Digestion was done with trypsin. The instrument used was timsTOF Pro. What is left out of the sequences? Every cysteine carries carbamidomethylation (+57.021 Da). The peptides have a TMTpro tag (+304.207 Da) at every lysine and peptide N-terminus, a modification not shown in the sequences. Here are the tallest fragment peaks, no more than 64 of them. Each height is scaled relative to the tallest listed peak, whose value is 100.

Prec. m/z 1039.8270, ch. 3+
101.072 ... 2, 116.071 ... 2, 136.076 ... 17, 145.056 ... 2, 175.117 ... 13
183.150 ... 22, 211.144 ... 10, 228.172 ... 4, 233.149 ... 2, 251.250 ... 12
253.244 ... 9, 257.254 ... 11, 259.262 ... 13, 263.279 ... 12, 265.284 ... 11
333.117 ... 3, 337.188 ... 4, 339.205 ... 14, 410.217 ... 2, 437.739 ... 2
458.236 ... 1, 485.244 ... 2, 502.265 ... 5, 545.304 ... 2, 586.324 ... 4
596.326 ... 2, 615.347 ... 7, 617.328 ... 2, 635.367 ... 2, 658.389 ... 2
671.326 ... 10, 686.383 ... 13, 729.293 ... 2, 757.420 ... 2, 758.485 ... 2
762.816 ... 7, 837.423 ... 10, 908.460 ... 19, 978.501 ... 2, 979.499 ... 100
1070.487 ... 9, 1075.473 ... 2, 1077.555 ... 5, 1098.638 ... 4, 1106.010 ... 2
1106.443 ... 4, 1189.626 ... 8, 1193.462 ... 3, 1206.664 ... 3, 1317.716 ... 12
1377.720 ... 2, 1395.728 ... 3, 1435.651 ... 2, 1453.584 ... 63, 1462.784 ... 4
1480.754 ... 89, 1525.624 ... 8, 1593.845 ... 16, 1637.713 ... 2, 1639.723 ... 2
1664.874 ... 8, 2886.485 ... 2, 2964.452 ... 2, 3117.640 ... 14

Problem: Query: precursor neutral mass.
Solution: The calculation (m/z − 1.00728) × 3 returns 3116.459 Da.

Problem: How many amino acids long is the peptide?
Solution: It contains 26 residues.

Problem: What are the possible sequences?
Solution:
#1 SATASDAAPLQYLAPYSGCSMGEYFR: 99%

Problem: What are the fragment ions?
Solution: 175.117 = y1+ +R, 485.244 = y3+ +YF, 671.326 = y5+ +GE, 1106.443 = y9+, 1193.462 = y10+ +S, 1453.584 = y12+ +PY, 762.816 = y13++ +A, 1637.713 = y14+ +L, 635.367 = b4+, 837.423 = b6+ +SD, 908.460 = b7+ +A, 979.499 = b8+ +A, 1189.626 = b10+ +PL, 1317.716 = b11+ +Q, 1480.754 = b12+ +Y, 1593.845 = b13+ +L, 1664.874 = b14+ +A, 183.150 = int PL-CO, 211.144 = int PL, 502.265 = int PLQY, 615.347 = int PLQYL, 686.383 = int PLQYLA, 101.072 = immonium Q, 136.076 = immonium Y